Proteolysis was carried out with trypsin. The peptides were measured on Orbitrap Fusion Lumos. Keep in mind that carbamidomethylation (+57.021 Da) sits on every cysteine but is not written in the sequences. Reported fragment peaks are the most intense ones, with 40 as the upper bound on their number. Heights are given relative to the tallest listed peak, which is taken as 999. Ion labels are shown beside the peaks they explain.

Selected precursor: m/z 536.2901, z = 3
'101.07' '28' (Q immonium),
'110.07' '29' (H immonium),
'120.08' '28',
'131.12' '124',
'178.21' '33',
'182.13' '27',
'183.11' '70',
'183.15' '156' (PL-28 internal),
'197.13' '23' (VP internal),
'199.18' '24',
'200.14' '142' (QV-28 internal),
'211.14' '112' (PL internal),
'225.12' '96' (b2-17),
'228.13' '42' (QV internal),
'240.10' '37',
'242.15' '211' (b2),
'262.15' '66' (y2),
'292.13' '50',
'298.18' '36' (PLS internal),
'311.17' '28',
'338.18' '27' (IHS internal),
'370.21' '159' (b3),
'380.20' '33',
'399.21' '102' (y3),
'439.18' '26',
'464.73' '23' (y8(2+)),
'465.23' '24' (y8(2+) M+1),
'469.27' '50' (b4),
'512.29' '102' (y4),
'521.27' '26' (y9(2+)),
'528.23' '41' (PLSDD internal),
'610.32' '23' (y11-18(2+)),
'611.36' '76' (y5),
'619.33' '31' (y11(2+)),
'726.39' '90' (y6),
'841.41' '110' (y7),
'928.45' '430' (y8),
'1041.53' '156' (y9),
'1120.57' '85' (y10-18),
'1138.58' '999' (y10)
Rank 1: LQQVPLSDDVIHSR
Probability correct: 0.99
Molecular formula: C69H115N21O23
Monoisotopic mass: 1605.8475 Da
Precursor error: +0.6 ppm
Bonds covered: 11 of 13
Neutral mass: 1605.848 Da